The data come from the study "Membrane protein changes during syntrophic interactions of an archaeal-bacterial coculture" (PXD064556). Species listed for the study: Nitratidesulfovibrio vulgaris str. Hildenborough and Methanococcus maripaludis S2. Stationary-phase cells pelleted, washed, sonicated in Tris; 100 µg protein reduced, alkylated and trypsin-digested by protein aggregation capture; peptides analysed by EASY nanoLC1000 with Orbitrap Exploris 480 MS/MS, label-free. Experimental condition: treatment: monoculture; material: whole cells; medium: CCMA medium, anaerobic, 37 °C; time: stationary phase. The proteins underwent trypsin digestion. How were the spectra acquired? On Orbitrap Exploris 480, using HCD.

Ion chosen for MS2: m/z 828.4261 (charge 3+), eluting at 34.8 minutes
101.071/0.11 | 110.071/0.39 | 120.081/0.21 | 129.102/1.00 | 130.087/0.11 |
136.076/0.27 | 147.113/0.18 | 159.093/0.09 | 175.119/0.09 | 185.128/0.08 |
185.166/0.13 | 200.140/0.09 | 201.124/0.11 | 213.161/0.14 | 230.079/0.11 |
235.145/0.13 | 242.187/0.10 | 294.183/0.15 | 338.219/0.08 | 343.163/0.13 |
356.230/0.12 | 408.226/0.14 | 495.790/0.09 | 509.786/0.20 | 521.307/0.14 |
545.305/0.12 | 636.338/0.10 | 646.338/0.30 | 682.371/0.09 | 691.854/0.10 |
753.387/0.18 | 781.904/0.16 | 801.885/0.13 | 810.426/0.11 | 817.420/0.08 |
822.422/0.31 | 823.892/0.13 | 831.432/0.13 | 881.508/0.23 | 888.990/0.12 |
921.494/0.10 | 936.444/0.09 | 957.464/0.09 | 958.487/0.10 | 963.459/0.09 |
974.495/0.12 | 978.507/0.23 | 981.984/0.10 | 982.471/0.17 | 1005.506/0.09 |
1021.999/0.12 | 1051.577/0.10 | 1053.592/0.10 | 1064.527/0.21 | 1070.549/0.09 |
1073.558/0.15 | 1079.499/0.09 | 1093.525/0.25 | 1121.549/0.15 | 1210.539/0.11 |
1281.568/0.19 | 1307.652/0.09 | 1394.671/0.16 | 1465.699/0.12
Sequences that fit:
#1 KLNPDLSLHASDVDGVWDLNFK (prob. 99%)
Elemental formula: C112H171N29O35
Theoretical neutral mass: 2482.2492 Da
Explained intensity: 64%
Backbone bonds with an ion: 16 of 21
Protein match: Isopentenyl phosphate kinase (MMP1645, Q6LWR2)
Species: Methanococcus maripaludis
Stretches of unproven order: K1-L2, P4-D5, L6-L8, S11-D12
Ion assignments: y1-H2O = 129.102; imm(H) = 110.071; y6 = 822.422; b12 2+ = 646.338; y9 = 1093.525; y8 = 978.507; b8 = 881.508; imm(F) = 120.081; y19 2+ = 1064.527; b9 2+ = 509.786; y1 = 147.113; b14 2+ = 753.387; y12 = 1394.671; b15 2+ = 781.904; y20 2+ = 1121.549; y2 = 294.183; y3 = 408.226; y4 = 521.307; DLN internal = 343.163; y14 2+ = 801.885; b16 2+ = 831.432; b3 = 356.230; y13 = 1465.699; b10 2+ = 545.305; LS internal = 201.124; y1-NH3 = 130.087; b18 2+ = 981.984; y17 2+ = 958.487; b2 = 242.187; y5 = 636.338; y7 = 921.494; imm(W) = 159.093; b3-H2O = 338.219